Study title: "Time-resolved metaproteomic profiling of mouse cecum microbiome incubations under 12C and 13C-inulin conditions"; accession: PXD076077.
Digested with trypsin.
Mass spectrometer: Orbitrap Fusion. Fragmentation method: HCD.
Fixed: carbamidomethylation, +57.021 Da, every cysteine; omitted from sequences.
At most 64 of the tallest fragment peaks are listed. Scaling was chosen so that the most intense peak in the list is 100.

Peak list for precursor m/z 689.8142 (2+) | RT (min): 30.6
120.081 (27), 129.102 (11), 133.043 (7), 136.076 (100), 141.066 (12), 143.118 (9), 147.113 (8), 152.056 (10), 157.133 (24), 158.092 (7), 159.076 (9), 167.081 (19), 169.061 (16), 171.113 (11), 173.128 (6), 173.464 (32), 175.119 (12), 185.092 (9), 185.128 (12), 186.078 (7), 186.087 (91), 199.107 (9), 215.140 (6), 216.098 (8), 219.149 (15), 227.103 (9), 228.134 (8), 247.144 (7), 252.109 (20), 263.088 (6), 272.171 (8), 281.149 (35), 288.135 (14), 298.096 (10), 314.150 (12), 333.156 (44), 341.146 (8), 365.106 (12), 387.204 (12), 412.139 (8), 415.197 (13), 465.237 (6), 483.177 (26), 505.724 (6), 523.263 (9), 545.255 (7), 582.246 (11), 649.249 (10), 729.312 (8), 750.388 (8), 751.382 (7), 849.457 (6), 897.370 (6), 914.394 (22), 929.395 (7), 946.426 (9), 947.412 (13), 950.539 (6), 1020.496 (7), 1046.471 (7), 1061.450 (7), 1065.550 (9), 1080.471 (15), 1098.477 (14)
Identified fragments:
y2: 281.149
y4: 465.237
y8: 947.412
y9: 1046.471
b2: 186.087
b3: 333.156
b8: 914.394
b10: 1098.477
y8-H2O: 929.395
b2-NH3: 169.061
b4-NH3: 415.197
b8-NH3: 897.370
b10-H2O: 1080.471
a2: 158.092
internal-VA-CO: 143.118
internal-PS-H2O: 167.081
internal-VA: 171.113
internal-PS: 185.092
internal-FV-CO: 219.149
internal-FV: 247.144
internal-HN: 252.109
internal-CH: 298.096
internal-CHN: 412.139
internal-ACHN: 483.177
imm(F): 120.081
imm(C(cam)): 133.043
imm(Y): 136.076
Candidate: ANFVACHNPSYV
Estimated confidence: 80%